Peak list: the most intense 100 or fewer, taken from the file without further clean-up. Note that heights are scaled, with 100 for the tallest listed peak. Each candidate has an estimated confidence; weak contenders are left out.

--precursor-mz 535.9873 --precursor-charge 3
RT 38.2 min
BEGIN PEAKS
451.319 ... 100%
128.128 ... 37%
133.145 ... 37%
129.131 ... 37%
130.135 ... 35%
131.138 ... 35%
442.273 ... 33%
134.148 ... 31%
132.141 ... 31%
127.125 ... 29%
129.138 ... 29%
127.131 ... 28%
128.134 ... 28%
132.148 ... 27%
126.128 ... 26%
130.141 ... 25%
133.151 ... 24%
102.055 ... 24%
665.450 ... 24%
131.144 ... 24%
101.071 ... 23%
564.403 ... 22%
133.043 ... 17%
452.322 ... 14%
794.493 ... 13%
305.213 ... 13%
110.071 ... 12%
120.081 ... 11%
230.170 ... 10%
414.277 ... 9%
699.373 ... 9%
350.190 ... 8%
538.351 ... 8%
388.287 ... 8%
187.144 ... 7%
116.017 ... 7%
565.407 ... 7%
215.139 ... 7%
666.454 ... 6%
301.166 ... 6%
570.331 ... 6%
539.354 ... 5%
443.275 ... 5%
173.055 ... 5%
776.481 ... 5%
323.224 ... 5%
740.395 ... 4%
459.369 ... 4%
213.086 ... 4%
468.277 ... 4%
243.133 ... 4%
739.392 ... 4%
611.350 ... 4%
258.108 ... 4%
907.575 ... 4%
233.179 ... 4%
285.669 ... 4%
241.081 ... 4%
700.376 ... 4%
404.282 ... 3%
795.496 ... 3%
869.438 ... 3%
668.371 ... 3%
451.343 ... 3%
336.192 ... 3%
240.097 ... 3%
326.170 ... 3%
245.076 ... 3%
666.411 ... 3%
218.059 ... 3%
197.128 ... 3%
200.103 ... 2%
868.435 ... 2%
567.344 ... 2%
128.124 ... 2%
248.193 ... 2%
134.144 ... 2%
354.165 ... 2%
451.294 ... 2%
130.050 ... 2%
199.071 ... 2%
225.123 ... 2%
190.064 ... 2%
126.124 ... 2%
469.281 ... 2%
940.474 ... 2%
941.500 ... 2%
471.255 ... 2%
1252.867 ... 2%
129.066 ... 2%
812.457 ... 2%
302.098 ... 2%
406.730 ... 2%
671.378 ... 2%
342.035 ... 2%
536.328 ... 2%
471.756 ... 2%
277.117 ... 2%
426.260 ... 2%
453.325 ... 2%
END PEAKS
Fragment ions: 451.319 is y_1 +K[+304.2071] | 564.403 is y_2 +L | 665.450 is y_3 +T | 794.493 is y_4 +E | 907.575 is y_5 +L | 442.273 is b_1 +[+304.2071]-H | 570.331 is b_2 +Q | 285.669 is b_2²⁺ | 699.373 is b_3 +E | 350.190 is b_3²⁺ | 812.457 is b_4 +L | 406.730 is b_4²⁺ | 941.500 is b_5 +E | 471.255 is b_5²⁺ | 776.481 is y_4-H2O | 414.277 is a_1 | 671.378 is a_3 | 187.144 is int(TL-CO) | 197.128 is int(TL-H2O) | 215.139 is int(TL) | 225.123 is int(EL-H2O) | 240.097 is int(QE-H2O) | 243.133 is int(EL) | 258.108 is int(QE) | 101.071 is immonium Q | 102.055 is immonium E | 110.071 is immonium H | 305.213 is tag ion | 126.124 is tag reporter | 126.128 is tag reporter | 127.125 is tag reporter | 127.131 is tag reporter | 128.124 is tag reporter | 128.128 is tag reporter | 128.134 is tag reporter | 129.131 is tag reporter | 129.138 is tag reporter | 130.135 is tag reporter | 130.141 is tag reporter | 131.138 is tag reporter | 131.144 is tag reporter | 132.141 is tag reporter | 132.148 is tag reporter | 133.145 is tag reporter | 133.151 is tag reporter | 134.144 is tag reporter | 134.148 is tag reporter | 443.275 is b_1 M+1 | 452.322 is y_1 M+1 | 453.325 is y_1 M+2 | 471.756 is b_5²⁺ M+1 | 565.407 is y_2 M+1 | 666.454 is y_3 M+1 | 700.376 is b_3 M+1 | 795.496 is y_4 M+1
Ranked matches:
  [+304.2071]-HQELETLK[+304.2071] (99%)
Modified residues: a TMTpro tag on the N-terminus and a TMTpro tag on K8
Chemical formula: C59[13C]14H122N14[15N]4O21
Calculated mass: 1604.9383 Da
Error: +1.1 ppm
Intensity explained: 83%
Cleavages seen: 7 of 7
Protein match: Vacuolar protein sorting-associated protein 16 homolog (VPS16, Q9H269)
Location: 610-617
Species: Homo sapiens
Order taken from the database: none

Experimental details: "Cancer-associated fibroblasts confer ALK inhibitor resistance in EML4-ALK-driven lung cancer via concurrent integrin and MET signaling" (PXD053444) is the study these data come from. Organism of origin: Homo sapiens. Sample details: run type: fraction series; extract: whole proteome (no phospho-enrichment); tmt channels: vehicle (DMSO) or ALK inhibitor (AL1), monoculture or coculture with fibroblasts, 4 replicates each; fraction: 11. Digested with trypsin. Spectra were acquired by HCD fragmentation; the instrument was Q Exactive.